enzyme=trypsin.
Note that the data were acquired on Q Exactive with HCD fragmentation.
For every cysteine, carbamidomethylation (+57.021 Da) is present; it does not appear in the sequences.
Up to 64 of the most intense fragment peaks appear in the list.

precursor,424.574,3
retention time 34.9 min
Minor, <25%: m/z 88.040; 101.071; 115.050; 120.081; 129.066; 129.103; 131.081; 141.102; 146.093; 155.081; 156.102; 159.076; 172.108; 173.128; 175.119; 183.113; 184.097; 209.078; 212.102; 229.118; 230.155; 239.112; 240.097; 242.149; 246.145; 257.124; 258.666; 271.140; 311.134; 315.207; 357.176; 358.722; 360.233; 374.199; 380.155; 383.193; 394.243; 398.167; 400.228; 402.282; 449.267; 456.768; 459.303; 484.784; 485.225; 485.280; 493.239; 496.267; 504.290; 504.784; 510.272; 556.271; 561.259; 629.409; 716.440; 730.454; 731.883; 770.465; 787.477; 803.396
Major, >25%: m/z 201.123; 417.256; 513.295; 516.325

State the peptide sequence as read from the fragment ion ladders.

Neutral mass 1270.700 Da (precursor m/z 424.574, 3+).

y ions, from the C-terminus, starting at water plus a proton (19.018):
y1 175.119: +156.101 = R
y? 417.256: +242.137 = possibly E + L/I, or K + N (order not shown)
y? 516.325: +99.069 = V
y? 629.409: +113.084 = L/I
y? 716.440: +87.031 = S
y? 787.477: +71.037 = A
From the final y ion to the full peptide (MH+): 484.23 = a gap (residues unknown)

b series, N-terminal residue first, counted from a proton (1.007):
b2 229.118: +228.111 = possibly D + L/I, or E + V, or M + P (order not shown)
b3 357.176: +128.058 = Q
b5 556.271: +199.095 = possibly A + Q (order not shown)

Between the cleavages of b 357.176 and y 787.477, by the precursor mass: 128.06 = Q

Sequence with mass gaps: [gap 228.111]QQASLV[gap 242.137]R. Mass does not tell L from I, so L stands for either.

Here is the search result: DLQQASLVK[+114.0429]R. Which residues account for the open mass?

228.111 = DL (calculated 228.111)
242.137 = K[+114.0429] (calculated 242.138)
Whole peptide: calculated 1270.699 Da, measured 1270.700.

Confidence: 0.99
Ions assigned:
- a2, 201.123
- y3, 516.325
- y2, 417.256
- y8-H2O²⁺, 513.295
- y5, 716.440
- y1, 175.119
- Imm-Q, 101.071
- y6, 787.477
- y4, 629.409
- b2, 229.118
- y7-H2O²⁺, 449.267
- a1, 88.040
- internal QQ, 257.124
- b3, 357.176
- y2-NH3, 400.228
- b5, 556.271
- internal AS, 159.076
- y5²⁺, 358.722
- y4²⁺, 315.207
- internal LQ, 242.149
- internal AS-CO, 131.081
- y6²⁺, 394.243
- y3²⁺, 258.666